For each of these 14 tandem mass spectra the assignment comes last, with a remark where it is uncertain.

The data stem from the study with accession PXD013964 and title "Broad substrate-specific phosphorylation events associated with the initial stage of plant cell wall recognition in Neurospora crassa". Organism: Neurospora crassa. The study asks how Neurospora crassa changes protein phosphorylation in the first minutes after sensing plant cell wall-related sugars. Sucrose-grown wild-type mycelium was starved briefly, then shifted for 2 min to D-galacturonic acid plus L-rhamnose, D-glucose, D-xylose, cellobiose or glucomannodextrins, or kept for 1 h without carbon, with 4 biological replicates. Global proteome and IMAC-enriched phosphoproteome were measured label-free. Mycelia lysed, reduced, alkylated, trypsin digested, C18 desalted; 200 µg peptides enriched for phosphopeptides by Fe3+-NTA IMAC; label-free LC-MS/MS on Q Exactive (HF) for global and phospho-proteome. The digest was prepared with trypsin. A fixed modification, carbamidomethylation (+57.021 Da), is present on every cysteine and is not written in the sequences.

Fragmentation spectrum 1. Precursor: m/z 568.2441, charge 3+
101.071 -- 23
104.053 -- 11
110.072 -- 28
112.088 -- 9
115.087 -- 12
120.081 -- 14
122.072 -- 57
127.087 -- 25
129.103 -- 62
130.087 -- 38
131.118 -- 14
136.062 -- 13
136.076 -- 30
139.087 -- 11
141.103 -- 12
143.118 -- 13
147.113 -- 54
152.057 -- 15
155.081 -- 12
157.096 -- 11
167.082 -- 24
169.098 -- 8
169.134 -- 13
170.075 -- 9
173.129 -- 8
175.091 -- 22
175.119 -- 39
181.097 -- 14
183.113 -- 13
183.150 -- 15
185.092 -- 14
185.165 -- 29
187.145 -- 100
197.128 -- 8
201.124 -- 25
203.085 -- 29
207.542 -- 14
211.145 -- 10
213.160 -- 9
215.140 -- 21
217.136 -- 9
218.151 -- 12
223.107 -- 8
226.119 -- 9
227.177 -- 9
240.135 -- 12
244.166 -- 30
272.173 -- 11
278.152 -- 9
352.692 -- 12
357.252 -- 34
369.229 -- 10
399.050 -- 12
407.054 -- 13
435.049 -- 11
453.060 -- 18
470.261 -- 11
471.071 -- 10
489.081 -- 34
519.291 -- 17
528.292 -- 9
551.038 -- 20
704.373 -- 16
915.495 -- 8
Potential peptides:
1. TLS(ph)PSSSHTSLCSMK 0.30
2. TLSPSSSHTS(ph)LCSMK 0.10
3. TLSPS(ph)SSHTSLCSMK 0.05
Too few site-determining ions to place the modification firmly.
Fragment assignments under the best match:
m/z 104.053: M immonium
m/z 110.072: H immonium
m/z 129.103: y1-H2O
m/z 130.087: y1-NH3
m/z 147.113: y1
m/z 187.145: a2
m/z 197.128: b2-H2O
m/z 215.140: b2
m/z 278.152: y2

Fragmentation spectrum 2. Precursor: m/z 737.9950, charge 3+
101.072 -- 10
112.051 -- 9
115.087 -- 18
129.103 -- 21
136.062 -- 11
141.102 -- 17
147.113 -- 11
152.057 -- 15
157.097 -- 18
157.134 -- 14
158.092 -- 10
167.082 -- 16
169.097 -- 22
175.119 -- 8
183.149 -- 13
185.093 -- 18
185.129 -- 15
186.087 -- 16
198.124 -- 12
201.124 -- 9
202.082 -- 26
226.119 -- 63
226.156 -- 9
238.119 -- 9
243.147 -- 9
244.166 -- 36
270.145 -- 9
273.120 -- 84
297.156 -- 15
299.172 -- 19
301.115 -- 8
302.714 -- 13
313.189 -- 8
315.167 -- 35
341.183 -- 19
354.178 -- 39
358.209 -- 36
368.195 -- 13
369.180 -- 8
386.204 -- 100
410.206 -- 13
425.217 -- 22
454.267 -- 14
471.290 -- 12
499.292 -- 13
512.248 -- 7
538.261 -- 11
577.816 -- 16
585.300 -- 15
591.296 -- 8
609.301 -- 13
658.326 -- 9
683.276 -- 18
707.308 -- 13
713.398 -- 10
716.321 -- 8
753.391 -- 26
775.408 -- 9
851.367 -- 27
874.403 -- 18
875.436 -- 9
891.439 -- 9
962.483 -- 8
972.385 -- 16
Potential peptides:
1. ISNAIPSPQQASS(ph)PAGSQS(ph)PK 0.50
2. ISNAIPSPQQAS(ph)SPAGSQS(ph)PK 0.45
Too few site-determining ions to place the modification firmly.
Fragment assignments under the best match:
m/z 101.072: Q immonium
m/z 129.103: y1-H2O
m/z 147.113: y1
m/z 157.097: y3-H3PO4++
m/z 201.124: b2
m/z 226.119: internal PAG
m/z 226.156: y2-H2O
m/z 244.166: y2
m/z 273.120: internal SNA
m/z 297.156: b3-H2O
m/z 299.172: internal NAI
m/z 313.189: y3-H3PO4
m/z 315.167: b3
m/z 354.178: internal PQQ
m/z 358.209: a4
m/z 368.195: b4-H2O
m/z 369.180: b4-NH3
m/z 386.204: b4
m/z 410.206: internal PSPQ
m/z 425.217: internal PQQA
m/z 471.290: a5
m/z 499.292: b5
m/z 512.248: internal PQQAS
m/z 538.261: internal PSPQQ
m/z 585.300: y6-H3PO4
m/z 609.301: internal PSPQQA
m/z 683.276: y6
m/z 716.321: y14-H3PO4++
m/z 753.391: y8-H3PO4
m/z 851.367: y8

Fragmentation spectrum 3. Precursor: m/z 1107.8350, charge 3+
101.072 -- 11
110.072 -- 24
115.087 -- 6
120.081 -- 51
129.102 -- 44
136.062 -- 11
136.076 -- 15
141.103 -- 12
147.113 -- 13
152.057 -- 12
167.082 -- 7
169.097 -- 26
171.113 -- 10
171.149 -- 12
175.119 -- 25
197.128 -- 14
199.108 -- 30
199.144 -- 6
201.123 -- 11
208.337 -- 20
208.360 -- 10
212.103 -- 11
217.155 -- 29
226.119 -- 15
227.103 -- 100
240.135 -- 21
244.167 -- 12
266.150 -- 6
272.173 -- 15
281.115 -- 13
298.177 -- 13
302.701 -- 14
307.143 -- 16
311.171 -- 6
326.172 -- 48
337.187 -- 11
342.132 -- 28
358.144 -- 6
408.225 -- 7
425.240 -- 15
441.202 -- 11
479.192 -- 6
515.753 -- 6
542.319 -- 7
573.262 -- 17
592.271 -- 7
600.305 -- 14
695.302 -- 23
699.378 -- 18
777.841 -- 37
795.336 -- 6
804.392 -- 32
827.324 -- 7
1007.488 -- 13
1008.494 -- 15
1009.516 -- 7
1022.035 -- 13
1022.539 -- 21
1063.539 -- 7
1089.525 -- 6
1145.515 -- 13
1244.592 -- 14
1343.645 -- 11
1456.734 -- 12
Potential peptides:
1. KFVDENAPEDVVLPGS(ph)EDQQADANMPEVVV 0.90
Chemical formula: C139H218N35O55PS | Calculated monoisotopic mass: 3320.4796 Da | Intensity explained: 19% | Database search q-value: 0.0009 | Order not fixed by the main ion series: K1-A7, P8-E9, P14-M25, P26-V28
Fragment assignments:
m/z 101.072: Q immonium
m/z 120.081: F immonium
m/z 199.144: y2-H2O
m/z 217.155: y2
m/z 515.753: b9++
m/z 542.319: y5
m/z 573.262: b10++
m/z 804.392: b7
m/z 1145.515: b10
m/z 1244.592: b11
m/z 1343.645: b12
m/z 1456.734: b13

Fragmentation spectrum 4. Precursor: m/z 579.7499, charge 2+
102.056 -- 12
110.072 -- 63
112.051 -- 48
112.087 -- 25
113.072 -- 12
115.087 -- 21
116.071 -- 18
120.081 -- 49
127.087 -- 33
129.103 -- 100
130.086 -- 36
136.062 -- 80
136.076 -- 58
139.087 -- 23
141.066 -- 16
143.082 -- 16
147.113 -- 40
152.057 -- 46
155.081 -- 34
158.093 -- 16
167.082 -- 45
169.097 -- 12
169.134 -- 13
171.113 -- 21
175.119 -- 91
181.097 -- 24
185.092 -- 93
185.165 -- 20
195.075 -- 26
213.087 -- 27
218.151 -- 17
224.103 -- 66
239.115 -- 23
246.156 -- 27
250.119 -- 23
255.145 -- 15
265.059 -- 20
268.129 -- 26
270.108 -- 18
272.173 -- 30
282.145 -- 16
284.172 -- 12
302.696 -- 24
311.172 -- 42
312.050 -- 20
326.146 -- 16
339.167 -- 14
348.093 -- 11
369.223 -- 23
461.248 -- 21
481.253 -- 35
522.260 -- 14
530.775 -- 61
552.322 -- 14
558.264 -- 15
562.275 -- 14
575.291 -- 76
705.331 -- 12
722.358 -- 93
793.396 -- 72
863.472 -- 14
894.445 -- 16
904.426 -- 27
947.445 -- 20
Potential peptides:
1. S(ph)PTAFNTNAR 0.98
Chemical formula: C45H72N15O19P | Calculated monoisotopic mass: 1157.4867 Da | Intensity explained: 30% | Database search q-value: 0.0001 | Order not fixed by the main ion series: S1-P2, T7-N8
Fragment assignments:
m/z 112.087: R-NH3 immonium
m/z 120.081: F immonium
m/z 158.093: y1-NH3
m/z 167.082: b2-H3PO4
m/z 175.119: y1
m/z 246.156: y2
m/z 265.059: b2
m/z 268.129: b3-H3PO4
m/z 339.167: b4-H3PO4
m/z 348.093: b3-H2O
m/z 461.248: y4
m/z 558.264: y5-NH3
m/z 575.291: y5
m/z 705.331: y6-NH3
m/z 722.358: y6
m/z 793.396: y7
m/z 894.445: y8

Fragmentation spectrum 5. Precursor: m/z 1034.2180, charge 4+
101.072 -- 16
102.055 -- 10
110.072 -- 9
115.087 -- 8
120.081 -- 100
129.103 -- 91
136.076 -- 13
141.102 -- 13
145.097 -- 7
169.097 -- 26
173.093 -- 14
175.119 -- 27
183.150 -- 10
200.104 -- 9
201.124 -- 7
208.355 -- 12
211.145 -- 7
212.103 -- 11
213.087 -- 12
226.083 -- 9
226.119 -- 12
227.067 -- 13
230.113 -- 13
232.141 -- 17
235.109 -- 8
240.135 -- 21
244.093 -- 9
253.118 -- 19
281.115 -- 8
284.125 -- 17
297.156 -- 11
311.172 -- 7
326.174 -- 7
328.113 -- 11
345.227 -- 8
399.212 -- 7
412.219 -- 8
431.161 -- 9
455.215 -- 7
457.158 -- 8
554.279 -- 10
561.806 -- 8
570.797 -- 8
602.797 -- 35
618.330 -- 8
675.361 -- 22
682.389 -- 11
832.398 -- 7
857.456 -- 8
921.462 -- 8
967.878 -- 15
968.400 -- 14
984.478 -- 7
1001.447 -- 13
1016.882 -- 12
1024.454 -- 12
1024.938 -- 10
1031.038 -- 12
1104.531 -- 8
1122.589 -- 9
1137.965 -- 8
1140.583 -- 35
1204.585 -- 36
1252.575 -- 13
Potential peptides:
1. S(ph)DSDAASRGPPTHDENGEEIQTQNISIPADM(ox)VGCIIGR 0.25
2. SDS(ph)DAASRGPPTHDENGEEIQTQNISIPADM(ox)VGCIIGR 0.15
3. SDSDAAS(ph)RGPPTHDENGEEIQTQNISIPADM(ox)VGCIIGR 0.10
4. SDSDAASRGPPT(ph)HDENGEEIQTQNISIPADM(ox)VGCIIGR 0.05
Too few site-determining ions to place the modification firmly.
Fragment assignments under the best match:
m/z 101.072: Q immonium
m/z 102.055: E immonium
m/z 110.072: H immonium
m/z 175.119: y1
m/z 212.103: internal AAS-H2O
m/z 230.113: internal AAS
m/z 232.141: y2
m/z 284.125: internal PAD
m/z 345.227: y3
m/z 431.161: internal PADM(ox)
m/z 570.797: y11-CH4SO++
m/z 602.797: y11++
m/z 675.361: y6
m/z 921.462: y8
m/z 1016.882: b19++
m/z 1140.583: y11-CH4SO
m/z 1204.585: y11

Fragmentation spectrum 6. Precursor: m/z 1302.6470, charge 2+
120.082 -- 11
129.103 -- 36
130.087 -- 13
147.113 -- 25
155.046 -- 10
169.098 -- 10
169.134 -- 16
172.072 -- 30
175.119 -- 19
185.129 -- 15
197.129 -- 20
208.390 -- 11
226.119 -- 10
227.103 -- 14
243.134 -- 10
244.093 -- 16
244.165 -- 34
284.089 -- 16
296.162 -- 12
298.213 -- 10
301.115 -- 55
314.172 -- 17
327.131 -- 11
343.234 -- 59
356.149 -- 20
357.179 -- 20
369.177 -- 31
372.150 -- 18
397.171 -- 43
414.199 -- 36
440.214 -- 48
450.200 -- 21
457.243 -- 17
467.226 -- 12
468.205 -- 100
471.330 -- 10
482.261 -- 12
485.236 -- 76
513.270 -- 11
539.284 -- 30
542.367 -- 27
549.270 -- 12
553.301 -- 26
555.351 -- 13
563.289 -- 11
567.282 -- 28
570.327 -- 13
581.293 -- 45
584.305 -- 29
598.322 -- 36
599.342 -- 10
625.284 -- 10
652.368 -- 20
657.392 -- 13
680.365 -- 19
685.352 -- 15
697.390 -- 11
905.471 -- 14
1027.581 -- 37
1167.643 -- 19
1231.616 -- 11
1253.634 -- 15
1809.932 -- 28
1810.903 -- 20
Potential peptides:
1. GNELAIVPEESSIAS(ph)PSSVDAKPVK 0.95
Chemical formula: C109H183N28O43P | Calculated monoisotopic mass: 2603.2731 Da | Intensity explained: 66% | Order not fixed by the main ion series: G1-N2, P8-S15, P16-V19, P23-V24
Fragment assignments:
m/z 129.103: y1-H2O
m/z 130.087: y1-NH3
m/z 147.113: y1
m/z 155.046: b2-NH3
m/z 169.134: internal VP-CO
m/z 172.072: b2
m/z 185.129: internal LA
m/z 197.129: internal VP
m/z 227.103: internal PE
m/z 243.134: internal EL
m/z 244.093: internal NE
m/z 284.089: b3-NH3
m/z 296.162: internal ELA-H2O
m/z 298.213: internal LAI
m/z 301.115: b3
m/z 314.172: internal ELA
m/z 343.234: y3
m/z 356.149: internal PEE
m/z 357.179: internal NEL
m/z 397.171: b4-NH3
m/z 414.199: b4
m/z 457.243: a5
m/z 467.226: b5-H2O
m/z 468.205: b5-NH3
m/z 471.330: y4
m/z 485.236: b5
m/z 542.367: y5
m/z 570.327: a6
m/z 581.293: b6-NH3
m/z 598.322: b6
m/z 657.392: y6
m/z 680.365: b7-NH3
m/z 697.390: b7
m/z 905.471: b9-H2O
m/z 1027.581: y10
m/z 1167.643: y12-H3PO4
m/z 1809.932: y18-H3PO4

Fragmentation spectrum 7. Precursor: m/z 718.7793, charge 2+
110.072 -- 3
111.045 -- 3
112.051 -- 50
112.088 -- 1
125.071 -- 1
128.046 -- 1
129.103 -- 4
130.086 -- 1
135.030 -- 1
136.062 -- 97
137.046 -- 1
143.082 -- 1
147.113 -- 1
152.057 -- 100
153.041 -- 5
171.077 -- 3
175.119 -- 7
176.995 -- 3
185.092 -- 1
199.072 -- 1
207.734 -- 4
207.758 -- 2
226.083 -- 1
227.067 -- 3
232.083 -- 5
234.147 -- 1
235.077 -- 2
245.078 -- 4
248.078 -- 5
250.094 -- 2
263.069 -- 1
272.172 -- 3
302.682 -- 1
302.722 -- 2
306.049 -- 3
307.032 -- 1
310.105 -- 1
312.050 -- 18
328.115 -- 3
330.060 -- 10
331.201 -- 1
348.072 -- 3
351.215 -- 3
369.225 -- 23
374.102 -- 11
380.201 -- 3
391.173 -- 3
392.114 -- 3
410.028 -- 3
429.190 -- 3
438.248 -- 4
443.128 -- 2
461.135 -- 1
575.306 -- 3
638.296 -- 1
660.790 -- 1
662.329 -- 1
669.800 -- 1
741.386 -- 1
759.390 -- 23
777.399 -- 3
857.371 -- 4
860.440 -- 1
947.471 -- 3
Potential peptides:
1. EDM(ox)STPSHS(ph)PPR 0.95
Chemical formula: C54H86N17O25PS | Calculated monoisotopic mass: 1435.5439 Da | Intensity explained: 24% | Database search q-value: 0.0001 | Order not fixed by the main ion series: E1-D2, S4-T5, P6-S9
Fragment assignments:
m/z 110.072: H immonium
m/z 112.088: R-NH3 immonium
m/z 175.119: y1
m/z 227.067: b2-H2O
m/z 245.078: b2
m/z 272.172: y2
m/z 328.115: b3-CH4SO
m/z 351.215: y3-H2O
m/z 369.225: y3
m/z 374.102: b3-H2O
m/z 380.201: y7-H3PO4++
m/z 392.114: b3
m/z 429.190: y7++
m/z 438.248: y4-H3PO4
m/z 461.135: b4-H2O
m/z 575.306: y5-H3PO4
m/z 662.329: y6-H3PO4
m/z 669.800: precursor-H3PO4++
m/z 759.390: y7-H3PO4
m/z 857.371: y7
m/z 860.440: y8-H3PO4
m/z 947.471: y9-H3PO4

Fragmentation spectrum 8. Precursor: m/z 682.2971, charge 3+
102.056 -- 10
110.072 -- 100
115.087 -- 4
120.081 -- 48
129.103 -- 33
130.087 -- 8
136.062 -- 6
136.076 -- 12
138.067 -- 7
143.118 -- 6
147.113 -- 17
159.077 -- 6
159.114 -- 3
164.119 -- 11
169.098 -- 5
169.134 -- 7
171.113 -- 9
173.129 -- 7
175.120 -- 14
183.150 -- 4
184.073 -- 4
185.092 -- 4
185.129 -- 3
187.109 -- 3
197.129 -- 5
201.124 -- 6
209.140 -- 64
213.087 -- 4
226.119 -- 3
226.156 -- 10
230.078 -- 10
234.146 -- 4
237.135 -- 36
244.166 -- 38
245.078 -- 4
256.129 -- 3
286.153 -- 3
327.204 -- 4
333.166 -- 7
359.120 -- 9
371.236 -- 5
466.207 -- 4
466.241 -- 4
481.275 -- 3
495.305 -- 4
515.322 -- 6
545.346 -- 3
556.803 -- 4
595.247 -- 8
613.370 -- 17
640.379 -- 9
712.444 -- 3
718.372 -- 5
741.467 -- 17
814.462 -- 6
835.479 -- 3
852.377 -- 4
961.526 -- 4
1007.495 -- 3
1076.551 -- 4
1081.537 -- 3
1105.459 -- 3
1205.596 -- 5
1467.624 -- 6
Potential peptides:
1. HVNDEFEDFYRPAT(ph)PK 0.99
Chemical formula: C89H126N23O31P | Calculated monoisotopic mass: 2043.8728 Da | Intensity explained: 66% | Order not fixed by the main ion series: H1-V2, N3-D4, F6-T14
Fragment assignments:
m/z 102.056: E immonium
m/z 110.072: H immonium
m/z 120.081: F immonium
m/z 129.103: y1-H2O
m/z 130.087: y1-NH3
m/z 136.076: Y immonium
m/z 147.113: y1
m/z 169.098: internal PA
m/z 209.140: a2
m/z 226.156: y2-H2O
m/z 230.078: internal ND
m/z 237.135: b2
m/z 244.166: y2
m/z 245.078: internal DE
m/z 327.204: y3-H3PO4
m/z 333.166: b3-H2O
m/z 359.120: internal NDE
m/z 466.207: b4
m/z 595.247: b5
m/z 814.462: y7-H3PO4
m/z 852.377: b14-H3PO4++
m/z 961.526: y8-H3PO4
m/z 1076.551: y9-H3PO4
m/z 1205.596: y10-H3PO4

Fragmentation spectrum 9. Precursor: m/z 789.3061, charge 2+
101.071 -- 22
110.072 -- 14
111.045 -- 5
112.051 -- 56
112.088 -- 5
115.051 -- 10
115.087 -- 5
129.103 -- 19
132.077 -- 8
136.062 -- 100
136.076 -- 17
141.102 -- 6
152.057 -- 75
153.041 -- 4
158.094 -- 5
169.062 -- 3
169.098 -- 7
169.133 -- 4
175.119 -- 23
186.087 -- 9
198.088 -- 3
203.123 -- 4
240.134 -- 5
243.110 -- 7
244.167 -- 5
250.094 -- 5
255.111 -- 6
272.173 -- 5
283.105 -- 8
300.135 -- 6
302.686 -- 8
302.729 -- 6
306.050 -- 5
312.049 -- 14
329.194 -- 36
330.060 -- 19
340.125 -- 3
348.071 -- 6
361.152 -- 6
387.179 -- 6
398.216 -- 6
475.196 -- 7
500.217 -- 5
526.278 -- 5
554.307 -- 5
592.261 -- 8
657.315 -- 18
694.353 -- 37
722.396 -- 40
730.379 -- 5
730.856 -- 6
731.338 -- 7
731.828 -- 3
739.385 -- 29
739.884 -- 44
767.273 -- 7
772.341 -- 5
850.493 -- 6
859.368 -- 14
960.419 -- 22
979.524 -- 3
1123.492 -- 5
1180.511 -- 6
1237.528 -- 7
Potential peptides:
1. GGQGGYTSDMQS(ph)PGR 0.99
Chemical formula: C59H93N20O27PS | Calculated monoisotopic mass: 1576.5977 Da | Intensity explained: 27% | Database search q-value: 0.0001 | Order not fixed by the main ion series: G5-S12, P13-G14
Fragment assignments:
m/z 101.071: Q immonium
m/z 112.088: R-NH3 immonium
m/z 115.051: b2
m/z 136.076: Y immonium
m/z 158.094: y1-NH3
m/z 175.119: y1
m/z 243.110: b3
m/z 283.105: b4-NH3
m/z 300.135: b4
m/z 329.194: y3
m/z 340.125: b5-NH3
m/z 398.216: y4-H3PO4
m/z 526.278: y5-H3PO4
m/z 657.315: y6-H3PO4
m/z 772.341: y7-H3PO4
m/z 859.368: y8-H3PO4
m/z 960.419: y9-H3PO4
m/z 1123.492: y10-H3PO4
m/z 1180.511: y11-H3PO4
m/z 1237.528: y12-H3PO4

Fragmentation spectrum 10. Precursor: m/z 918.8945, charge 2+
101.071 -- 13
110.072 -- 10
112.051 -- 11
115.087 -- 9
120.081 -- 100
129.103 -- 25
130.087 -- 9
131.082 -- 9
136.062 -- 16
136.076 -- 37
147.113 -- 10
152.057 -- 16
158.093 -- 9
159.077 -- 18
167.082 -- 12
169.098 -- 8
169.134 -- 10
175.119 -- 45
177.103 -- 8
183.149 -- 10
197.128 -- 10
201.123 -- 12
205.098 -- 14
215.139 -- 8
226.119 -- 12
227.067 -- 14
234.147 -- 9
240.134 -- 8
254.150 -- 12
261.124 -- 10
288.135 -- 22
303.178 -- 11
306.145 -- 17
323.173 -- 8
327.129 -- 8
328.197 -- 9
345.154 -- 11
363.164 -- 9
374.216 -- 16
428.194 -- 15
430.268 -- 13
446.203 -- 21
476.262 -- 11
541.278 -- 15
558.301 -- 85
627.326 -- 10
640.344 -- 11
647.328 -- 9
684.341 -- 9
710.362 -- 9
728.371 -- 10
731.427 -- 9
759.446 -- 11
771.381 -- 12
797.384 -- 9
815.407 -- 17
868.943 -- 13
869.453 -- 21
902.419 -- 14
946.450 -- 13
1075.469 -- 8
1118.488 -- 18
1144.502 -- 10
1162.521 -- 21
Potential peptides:
1. TGFGTLSEMSTS(ph)PSAQR 0.95
Chemical formula: C72H118N21O31PS | Calculated monoisotopic mass: 1835.7761 Da | Intensity explained: 53% | Order not fixed by the main ion series: T1-G2, T5-S12, P13-S14
Fragment assignments:
m/z 101.071: Q immonium
m/z 120.081: F immonium
m/z 131.082: a2
m/z 158.093: y1-NH3
m/z 159.077: b2
m/z 175.119: y1
m/z 177.103: internal GF-CO
m/z 197.128: internal TL-H2O
m/z 201.123: internal LS
m/z 205.098: internal GF
m/z 215.139: internal TL
m/z 288.135: b3-H2O
m/z 303.178: y2
m/z 306.145: b3
m/z 345.154: b4-H2O
m/z 363.164: b4
m/z 374.216: y3
m/z 446.203: b5-H2O
m/z 541.278: y5-NH3
m/z 558.301: y5
m/z 627.326: y6-H3PO4
m/z 728.371: y7-H3PO4
m/z 815.407: y8-H3PO4
m/z 946.450: y9-H3PO4
m/z 1162.521: y11-H3PO4

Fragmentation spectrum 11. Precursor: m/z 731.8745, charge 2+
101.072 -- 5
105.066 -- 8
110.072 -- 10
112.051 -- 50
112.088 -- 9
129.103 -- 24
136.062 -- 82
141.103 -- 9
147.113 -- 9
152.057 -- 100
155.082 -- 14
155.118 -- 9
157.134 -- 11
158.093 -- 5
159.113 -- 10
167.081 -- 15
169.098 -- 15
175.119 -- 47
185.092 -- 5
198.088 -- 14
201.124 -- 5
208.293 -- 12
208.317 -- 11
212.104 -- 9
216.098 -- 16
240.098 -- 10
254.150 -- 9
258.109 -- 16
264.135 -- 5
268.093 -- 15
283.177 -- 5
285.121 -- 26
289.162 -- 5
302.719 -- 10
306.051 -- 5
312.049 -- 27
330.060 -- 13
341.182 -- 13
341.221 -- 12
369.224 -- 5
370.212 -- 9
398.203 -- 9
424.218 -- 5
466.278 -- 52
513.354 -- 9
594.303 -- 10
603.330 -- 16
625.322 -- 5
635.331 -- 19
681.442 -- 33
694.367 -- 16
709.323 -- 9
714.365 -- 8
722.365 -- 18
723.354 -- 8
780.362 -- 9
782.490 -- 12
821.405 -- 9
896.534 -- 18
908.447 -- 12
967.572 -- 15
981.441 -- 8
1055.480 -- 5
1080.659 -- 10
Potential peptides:
1. SQS(ph)LANTPAPIKR 0.80
2. S(ph)QSLANTPAPIKR 0.20
Too few site-determining ions to place the modification firmly.
Fragment assignments under the best match:
m/z 101.072: Q immonium
m/z 112.088: R-NH3 immonium
m/z 158.093: y1-NH3
m/z 175.119: y1
m/z 198.088: b2-H2O
m/z 216.098: b2
m/z 285.121: b3-H3PO4
m/z 341.221: y6++
m/z 398.203: b4-H3PO4
m/z 513.354: y4
m/z 681.442: y6
m/z 723.354: precursor-NH3++
m/z 782.490: y7
m/z 896.534: y8
m/z 967.572: y9
m/z 1080.659: y10

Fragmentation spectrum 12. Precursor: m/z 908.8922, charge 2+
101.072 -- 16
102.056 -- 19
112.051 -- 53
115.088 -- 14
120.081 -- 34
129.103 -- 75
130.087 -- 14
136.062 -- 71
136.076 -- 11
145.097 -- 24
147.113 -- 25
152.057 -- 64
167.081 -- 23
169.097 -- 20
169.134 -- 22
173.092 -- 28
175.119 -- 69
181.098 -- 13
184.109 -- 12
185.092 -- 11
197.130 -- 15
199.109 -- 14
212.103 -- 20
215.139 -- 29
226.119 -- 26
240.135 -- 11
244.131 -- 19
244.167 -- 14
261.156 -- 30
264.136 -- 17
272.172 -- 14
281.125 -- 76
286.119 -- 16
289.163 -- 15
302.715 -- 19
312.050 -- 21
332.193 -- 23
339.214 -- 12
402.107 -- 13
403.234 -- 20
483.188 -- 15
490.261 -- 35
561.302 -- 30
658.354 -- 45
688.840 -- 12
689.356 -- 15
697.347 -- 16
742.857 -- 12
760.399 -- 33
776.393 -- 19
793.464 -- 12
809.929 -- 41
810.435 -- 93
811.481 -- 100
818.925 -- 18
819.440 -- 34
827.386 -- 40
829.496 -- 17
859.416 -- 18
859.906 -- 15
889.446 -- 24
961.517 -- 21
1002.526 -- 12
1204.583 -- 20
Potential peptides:
1. FSS(ph)PNSDLEAQASAANK 0.95
Chemical formula: C72H114N21O32P | Calculated monoisotopic mass: 1815.7676 Da | Intensity explained: 28% | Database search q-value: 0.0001 | Order not fixed by the main ion series: F1-S3, P4-N5, S6-D7
Fragment assignments:
m/z 101.072: Q immonium
m/z 102.056: E immonium
m/z 120.081: F immonium
m/z 129.103: y1-H2O
m/z 130.087: y1-NH3
m/z 147.113: y1
m/z 244.131: y2-NH3
m/z 261.156: y2
m/z 332.193: y3
m/z 402.107: b3
m/z 403.234: y4
m/z 490.261: y5
m/z 561.302: y6
m/z 689.356: y7
m/z 742.857: y15-H3PO4++
m/z 760.399: y8
m/z 859.906: precursor-H3PO4++
m/z 889.446: y9
m/z 1002.526: y10
m/z 1204.583: y12

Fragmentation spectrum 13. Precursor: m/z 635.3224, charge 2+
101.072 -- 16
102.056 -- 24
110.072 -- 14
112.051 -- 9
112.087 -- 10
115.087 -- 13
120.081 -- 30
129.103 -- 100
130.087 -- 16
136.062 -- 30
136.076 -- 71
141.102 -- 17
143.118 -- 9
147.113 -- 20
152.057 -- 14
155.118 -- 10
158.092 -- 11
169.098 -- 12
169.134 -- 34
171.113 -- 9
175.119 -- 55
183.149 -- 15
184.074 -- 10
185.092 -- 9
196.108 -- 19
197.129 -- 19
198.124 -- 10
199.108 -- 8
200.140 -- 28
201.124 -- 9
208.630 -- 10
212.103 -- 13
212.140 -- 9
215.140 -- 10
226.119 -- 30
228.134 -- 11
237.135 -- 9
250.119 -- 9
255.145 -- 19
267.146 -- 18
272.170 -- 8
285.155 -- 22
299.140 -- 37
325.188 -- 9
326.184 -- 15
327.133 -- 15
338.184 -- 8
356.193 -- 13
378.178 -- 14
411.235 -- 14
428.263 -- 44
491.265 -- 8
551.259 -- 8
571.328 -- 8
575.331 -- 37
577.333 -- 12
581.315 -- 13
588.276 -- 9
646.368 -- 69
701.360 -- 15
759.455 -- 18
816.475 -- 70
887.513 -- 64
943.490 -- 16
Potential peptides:
1. SS(ph)KAGLAFPVGR 0.65
2. S(ph)SKAGLAFPVGR 0.35
Too few site-determining ions to place the modification firmly.
Fragment assignments under the best match:
m/z 112.087: R-NH3 immonium
m/z 120.081: F immonium
m/z 158.092: y1-NH3
m/z 175.119: y1
m/z 285.155: b3-H3PO4
m/z 356.193: b4-H3PO4
m/z 411.235: y4-NH3
m/z 428.263: y4
m/z 575.331: y5
m/z 646.368: y6
m/z 759.455: y7
m/z 816.475: y8
m/z 887.513: y9

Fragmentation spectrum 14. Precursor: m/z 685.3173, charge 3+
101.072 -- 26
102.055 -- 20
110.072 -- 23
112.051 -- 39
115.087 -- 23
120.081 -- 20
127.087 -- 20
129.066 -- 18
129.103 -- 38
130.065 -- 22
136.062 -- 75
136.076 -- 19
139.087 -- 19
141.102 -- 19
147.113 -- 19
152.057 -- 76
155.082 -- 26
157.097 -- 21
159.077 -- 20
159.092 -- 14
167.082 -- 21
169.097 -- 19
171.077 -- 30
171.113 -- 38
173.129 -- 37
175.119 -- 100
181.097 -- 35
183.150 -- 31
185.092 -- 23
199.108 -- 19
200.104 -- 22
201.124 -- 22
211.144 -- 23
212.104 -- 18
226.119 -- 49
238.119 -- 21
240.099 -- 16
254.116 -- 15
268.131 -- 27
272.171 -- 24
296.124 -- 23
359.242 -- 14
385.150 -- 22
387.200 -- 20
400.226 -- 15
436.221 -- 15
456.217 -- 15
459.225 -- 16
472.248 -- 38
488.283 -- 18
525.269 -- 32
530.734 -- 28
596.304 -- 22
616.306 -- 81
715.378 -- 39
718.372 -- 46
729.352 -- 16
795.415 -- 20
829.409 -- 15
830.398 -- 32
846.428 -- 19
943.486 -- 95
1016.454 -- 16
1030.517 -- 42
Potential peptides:
1. TS(ph)TSIAANPTSPQTEEAIR 0.50
2. TSTS(ph)IAANPTSPQTEEAIR 0.15
3. TST(ph)SIAANPTSPQTEEAIR 0.10
4. T(ph)STSIAANPTSPQTEEAIR 0.05
Too few site-determining ions to place the modification firmly.
Fragment assignments under the best match:
m/z 101.072: Q immonium
m/z 102.055: E immonium
m/z 171.077: b2-H3PO4
m/z 175.119: y1
m/z 359.242: y3
m/z 472.248: y8++
m/z 488.283: y4
m/z 718.372: y6
m/z 829.409: y7-NH3
m/z 846.428: y7
m/z 943.486: y8
m/z 1030.517: y9